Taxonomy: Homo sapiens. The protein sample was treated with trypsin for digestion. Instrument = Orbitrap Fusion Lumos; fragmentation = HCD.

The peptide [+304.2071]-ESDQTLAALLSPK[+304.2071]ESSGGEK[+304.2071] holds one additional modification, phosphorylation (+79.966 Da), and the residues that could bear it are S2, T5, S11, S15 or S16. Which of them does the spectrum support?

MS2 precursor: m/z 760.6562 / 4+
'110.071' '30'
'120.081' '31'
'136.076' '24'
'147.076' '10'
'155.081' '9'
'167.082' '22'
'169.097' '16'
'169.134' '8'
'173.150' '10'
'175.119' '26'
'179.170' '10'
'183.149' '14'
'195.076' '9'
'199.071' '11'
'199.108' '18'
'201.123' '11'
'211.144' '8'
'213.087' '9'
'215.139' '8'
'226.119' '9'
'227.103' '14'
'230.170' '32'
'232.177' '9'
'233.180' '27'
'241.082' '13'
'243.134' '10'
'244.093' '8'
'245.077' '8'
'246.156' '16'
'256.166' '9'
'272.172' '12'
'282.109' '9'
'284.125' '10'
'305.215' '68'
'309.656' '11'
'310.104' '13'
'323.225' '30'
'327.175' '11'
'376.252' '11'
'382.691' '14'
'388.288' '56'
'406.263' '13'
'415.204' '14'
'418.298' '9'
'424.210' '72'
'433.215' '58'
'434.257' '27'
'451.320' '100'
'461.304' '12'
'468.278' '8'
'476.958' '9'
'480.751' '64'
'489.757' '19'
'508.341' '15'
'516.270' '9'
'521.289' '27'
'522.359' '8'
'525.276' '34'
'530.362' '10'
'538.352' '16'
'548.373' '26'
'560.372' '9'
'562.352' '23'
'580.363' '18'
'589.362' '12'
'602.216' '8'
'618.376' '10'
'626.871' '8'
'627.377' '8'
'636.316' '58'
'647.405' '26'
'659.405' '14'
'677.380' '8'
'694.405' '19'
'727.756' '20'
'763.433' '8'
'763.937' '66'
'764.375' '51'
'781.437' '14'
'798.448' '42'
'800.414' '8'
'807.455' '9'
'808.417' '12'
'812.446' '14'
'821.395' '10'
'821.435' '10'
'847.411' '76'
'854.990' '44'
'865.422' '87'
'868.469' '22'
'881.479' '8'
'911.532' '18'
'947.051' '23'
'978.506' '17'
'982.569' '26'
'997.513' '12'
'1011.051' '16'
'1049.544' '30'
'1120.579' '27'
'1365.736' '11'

Compatible with y9 2+ at 763.937, y6 at 868.469 and y7 at 997.513: S11. Not compatible: S15. Supporting ion data: y9 2+ at 763.937, y5 at 781.437 and y6 at 868.469. Fit: S11, not S16. Compatible with b5 at 865.422, b7 at 1049.544 and b8 at 1120.579: S11. Not compatible: T5. The modification is assigned to S11: [+304.2071]-ESDQTLAALLS[+79.9663]PK[+304.2071]ESSGGEK[+304.2071].

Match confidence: 99%
Labelled peaks: {"451.32": "y1", "580.36": "y2", "694.41": "y4", "781.44": "y5", "868.47": "y6", "997.51": "y7", "763.94": "y9 2+", "434.26": "b1", "521.29": "b2", "636.32": "b3", "764.38": "b4", "865.42": "b5", "978.51": "b6", "1049.54": "b7", "1120.58": "b8", "562.35": "y2-H2O", "677.38": "y4-NH3", "763.43": "y5-H2O", "798.45": "y10-H3PO4 2+", "854.99": "y11-H3PO4 2+", "911.53": "y12-H3PO4 2+", "947.05": "y13-H3PO4 2+", "982.57": "y14-H3PO4 2+", "847.41": "b5-H2O", "406.26": "a1", "215.14": "internal TL", "244.09": "internal DQ", "256.17": "internal LAA", "530.36": "internal PK[+304.2071]", "659.41": "internal PK[+304.2071]E", "305.22": "intact tag"}